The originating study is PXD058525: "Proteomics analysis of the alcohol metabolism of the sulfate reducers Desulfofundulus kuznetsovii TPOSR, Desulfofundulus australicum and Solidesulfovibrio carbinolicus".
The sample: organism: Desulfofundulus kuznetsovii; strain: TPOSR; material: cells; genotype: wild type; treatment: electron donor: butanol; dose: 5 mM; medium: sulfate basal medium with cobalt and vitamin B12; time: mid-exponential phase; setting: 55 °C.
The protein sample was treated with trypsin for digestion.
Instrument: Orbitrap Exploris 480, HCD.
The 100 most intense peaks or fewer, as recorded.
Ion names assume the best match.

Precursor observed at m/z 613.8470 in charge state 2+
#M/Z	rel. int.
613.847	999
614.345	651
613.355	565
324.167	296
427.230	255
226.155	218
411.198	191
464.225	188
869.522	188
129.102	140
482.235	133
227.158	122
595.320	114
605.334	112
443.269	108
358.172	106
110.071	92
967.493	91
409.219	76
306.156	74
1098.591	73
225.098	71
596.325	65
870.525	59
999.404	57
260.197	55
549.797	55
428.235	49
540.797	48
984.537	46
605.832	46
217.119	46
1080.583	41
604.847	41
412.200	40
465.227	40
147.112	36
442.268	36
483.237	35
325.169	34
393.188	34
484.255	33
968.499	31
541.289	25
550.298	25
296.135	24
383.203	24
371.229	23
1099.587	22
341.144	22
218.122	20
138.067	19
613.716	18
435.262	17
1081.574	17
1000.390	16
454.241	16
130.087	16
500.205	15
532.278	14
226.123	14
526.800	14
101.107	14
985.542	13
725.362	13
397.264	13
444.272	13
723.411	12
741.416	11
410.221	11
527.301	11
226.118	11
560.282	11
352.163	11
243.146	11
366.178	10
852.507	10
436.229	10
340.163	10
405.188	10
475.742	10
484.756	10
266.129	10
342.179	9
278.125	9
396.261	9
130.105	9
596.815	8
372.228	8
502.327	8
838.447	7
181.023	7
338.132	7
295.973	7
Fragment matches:
* 101.107 = a1
* 129.102 = y1-H2O
* 130.087 = y1-NH3
* 130.105 = y1-H2O+i
* 147.112 = y1
* 226.118 = b2-NH3
* 243.146 = b2
* 260.197 = y2
* 340.163 = b3-H2O
* 341.144 = b3-NH3
* 358.172 = b3
* 371.229 = y3-H2O
* 435.262 = y7^2
* 475.742 = b8-NH3^2
* 484.255 = b8^2
* 484.756 = b8^2+i
* 502.327 = y4
* 532.278 = b9-NH3^2
* 540.797 = b9^2
* 541.289 = y9-NH3^2
* 549.797 = y9^2
* 550.298 = y9^2+i
* 604.847 = parent-H2O^2
* 605.334 = parent-NH3^2
* 605.832 = parent-NH3^2+i
* 613.847 = parent^2
* 614.345 = parent^2+i
* 723.411 = internal PNRIEL
* 725.362 = b6
* 838.447 = b7
* 852.507 = y7-NH3
* 869.522 = y7
* 870.525 = y7+i
* 967.493 = b8
* 968.499 = b8+i
* 984.537 = y8
* 985.542 = y8+i
* 1080.583 = b9
* 1098.591 = y9
* 1099.587 = y9+i
Rank 1: KNDPNRIELK (99%)
Formula: C52H91N17O17
Calculated mass: 1225.6779 Da
Error: +1.3 ppm
Intensity explained: 49%
Bonds covered: 7 of 9
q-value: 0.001
Protein match: Large ribosomal subunit protein bL33 (rpmG, A0A1M4YWA1)
Neutral mass: 1225.679 Da
Order not fixed by the main ion series: P4-R6